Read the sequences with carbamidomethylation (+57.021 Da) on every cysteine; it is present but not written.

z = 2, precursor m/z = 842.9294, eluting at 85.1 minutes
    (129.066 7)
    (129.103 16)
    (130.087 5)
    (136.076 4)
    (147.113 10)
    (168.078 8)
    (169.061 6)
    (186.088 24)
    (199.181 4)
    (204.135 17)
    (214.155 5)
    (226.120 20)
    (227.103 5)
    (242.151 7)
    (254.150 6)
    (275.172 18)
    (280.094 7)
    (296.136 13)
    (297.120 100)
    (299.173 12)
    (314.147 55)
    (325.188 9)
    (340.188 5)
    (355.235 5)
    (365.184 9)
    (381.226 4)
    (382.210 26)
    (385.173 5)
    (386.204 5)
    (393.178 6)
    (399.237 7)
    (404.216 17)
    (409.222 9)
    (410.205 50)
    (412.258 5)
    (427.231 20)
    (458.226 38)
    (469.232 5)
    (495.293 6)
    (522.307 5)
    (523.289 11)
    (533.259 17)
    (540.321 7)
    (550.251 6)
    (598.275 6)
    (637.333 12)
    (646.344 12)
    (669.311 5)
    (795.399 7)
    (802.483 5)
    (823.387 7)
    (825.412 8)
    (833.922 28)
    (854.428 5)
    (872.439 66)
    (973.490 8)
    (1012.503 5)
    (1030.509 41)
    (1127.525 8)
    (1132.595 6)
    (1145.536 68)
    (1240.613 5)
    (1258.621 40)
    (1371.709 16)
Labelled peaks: 147.113 y1, 204.135 y2, 275.172 y3, 404.216 y4, 533.259 y5, 646.344 y6, 872.439 y8, 973.490 y9, 1030.509 y10, 1145.536 y11, 1258.621 y12, 1371.709 y13, 186.088 b2, 314.147 b3, 427.231 b4, 540.321 b5, 129.103 y1-H2O, 130.087 y1-NH3, 386.204 y4-H2O, 854.428 y8-H2O, 1012.503 y10-H2O, 1127.525 y11-H2O, 1240.613 y12-H2O, 168.078 b2-H2O, 169.061 b2-NH3, 296.136 b3-H2O, 297.120 b3-NH3, 409.222 b4-H2O, 410.205 b4-NH3, 522.307 b5-H2O, 523.289 b5-NH3, 637.333 b6-H2O, 795.399 b8-H2O, 399.237 a4, 833.922 precursor-H2O^2+, 129.066 internal-AG, 214.155 internal-QL-CO, 227.103 internal-PE, 242.151 internal-QL, 299.173 internal-GQL, 340.188 internal-PEL, 355.235 internal-QLL, 385.173 internal-GTPE, 412.258 internal-GQLL, 469.232 internal-PELE, 598.275 internal-PELEE, 669.311 internal-PELEEA
Match: QGQLLDGTPELEEAGK
Chance of being right: 0.99
Modified residues: none
Calculated monoisotopic mass: 1683.8315 Da
Precursor mass error: +7.5 ppm
Share of listed intensity explained: 83%
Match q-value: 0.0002
Organism: Nematostella vectensis
Neutral mass: 1683.844 Da
Order not fixed by the main ion series: Q1-G2, P9-E10

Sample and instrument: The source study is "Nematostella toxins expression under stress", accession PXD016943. The sample was prepared from Nematostella vectensis. Sample conditions: material: whole polyps (3 females pooled); strain: North Carolina population; treatment: control (20 °C, normal conditions). Enzyme used for proteolysis: trypsin. MS2 spectra: HCD, acquired on Q Exactive.